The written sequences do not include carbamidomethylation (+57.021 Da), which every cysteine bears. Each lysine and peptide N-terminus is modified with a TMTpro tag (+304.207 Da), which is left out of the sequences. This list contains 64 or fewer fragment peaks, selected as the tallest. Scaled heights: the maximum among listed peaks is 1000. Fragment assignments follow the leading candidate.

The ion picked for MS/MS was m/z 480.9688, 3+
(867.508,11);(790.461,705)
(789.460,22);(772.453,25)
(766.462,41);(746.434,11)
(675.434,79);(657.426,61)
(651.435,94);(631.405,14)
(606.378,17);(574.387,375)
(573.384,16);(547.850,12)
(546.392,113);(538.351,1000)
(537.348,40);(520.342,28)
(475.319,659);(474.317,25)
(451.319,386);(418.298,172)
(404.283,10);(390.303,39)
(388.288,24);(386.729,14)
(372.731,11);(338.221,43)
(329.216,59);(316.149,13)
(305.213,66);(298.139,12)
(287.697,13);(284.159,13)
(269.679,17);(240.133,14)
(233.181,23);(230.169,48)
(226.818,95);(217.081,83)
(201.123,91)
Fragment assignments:
451.319,y1
538.351,y2
269.679,y2++
651.435,y3
766.462,y4
867.508,y5
418.298,b1
475.319,b2
574.387,b3
675.434,b4
790.461,b5
520.342,y2-H2O
657.426,b4-H2O
772.453,b5-H2O
390.303,a1
546.392,a3
201.123,internal VT
217.081,internal TD
298.139,internal VTD-H2O
316.149,internal VTD
305.213,tag ion
Suggested sequence: LGVTDISK
Estimated probability: 99%
Modifications: only the fixed ones
Molecular formula: C52[13C]14H115N11[15N]4O19
Theoretical neutral mass: 1439.8845 Da
Mass error: +0.1 ppm
Matched intensity: 89%
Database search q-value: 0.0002
Protein: enoyl-CoA hydratase (Bd1836, Q6MM12)
Residues: 283-290
Protein's organism: Bdellovibrio bacteriovorus
Measured neutral mass: 1439.885 Da
Order not shown by the fragments: none

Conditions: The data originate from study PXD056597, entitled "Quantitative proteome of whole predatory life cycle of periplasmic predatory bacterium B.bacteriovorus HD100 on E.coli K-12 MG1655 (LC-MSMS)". Species sampled: Bdellovibrio bacteriovorus HD100. Sample conditions: strain: HD100 and K-12 MG1655; material: cell pellet; genotype: wild type; medium: Ca/HEPES buffer. Enzymatic digestion was performed using trypsin. Spectra from Orbitrap Fusion Lumos.